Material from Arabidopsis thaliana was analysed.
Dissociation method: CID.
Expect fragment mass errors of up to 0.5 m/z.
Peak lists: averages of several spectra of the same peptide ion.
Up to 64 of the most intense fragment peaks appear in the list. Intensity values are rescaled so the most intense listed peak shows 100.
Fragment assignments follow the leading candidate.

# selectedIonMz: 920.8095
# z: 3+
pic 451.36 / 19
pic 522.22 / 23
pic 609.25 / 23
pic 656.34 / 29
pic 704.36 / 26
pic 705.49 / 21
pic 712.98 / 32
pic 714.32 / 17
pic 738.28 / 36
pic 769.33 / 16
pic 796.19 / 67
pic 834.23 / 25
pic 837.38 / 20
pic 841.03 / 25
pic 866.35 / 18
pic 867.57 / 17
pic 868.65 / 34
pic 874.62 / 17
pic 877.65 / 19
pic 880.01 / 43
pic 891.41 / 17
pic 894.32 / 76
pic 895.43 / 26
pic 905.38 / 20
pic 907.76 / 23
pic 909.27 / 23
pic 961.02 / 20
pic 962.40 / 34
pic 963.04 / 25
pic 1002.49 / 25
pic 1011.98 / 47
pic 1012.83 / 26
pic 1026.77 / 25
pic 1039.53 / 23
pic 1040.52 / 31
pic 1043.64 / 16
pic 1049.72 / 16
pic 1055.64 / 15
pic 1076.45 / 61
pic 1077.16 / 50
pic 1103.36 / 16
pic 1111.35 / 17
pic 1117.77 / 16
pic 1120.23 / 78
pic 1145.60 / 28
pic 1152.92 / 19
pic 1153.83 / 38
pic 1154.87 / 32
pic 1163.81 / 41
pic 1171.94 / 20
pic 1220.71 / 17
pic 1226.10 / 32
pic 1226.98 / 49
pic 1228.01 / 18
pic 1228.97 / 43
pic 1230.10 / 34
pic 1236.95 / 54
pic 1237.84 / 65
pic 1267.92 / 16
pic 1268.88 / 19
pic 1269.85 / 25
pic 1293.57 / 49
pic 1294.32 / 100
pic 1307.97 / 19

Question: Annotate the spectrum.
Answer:
522.22: y4
609.25: y5
738.28: y6
837.38: y7
894.32: y8
1103.36: y21²⁺
1171.94: y22²⁺
656.34: b10²⁺
712.98: b11²⁺
769.33: b12²⁺
834.23: b13²⁺
877.65: b14²⁺
962.40: b16²⁺
1011.98: b17²⁺
1076.45: b18²⁺
1120.23: b19²⁺
1163.81: b20²⁺
1236.95: b21²⁺
1293.57: b22²⁺ or b10-H2O
895.43: y8+i

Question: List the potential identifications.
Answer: [iTRAQ8plex]-NHGGEDAINVIIESLGVESSM[Oxidation]IR
Assignment confidence: confident

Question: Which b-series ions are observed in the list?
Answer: b10, b11, b12, b13, b14, b16, b17, b18, b19, b20 and b21.

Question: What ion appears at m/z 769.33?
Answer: Ion: b12²⁺. m/z: 769.33. Corresponds to the first 12 residues (NHGGEDAINVII), charge 2+.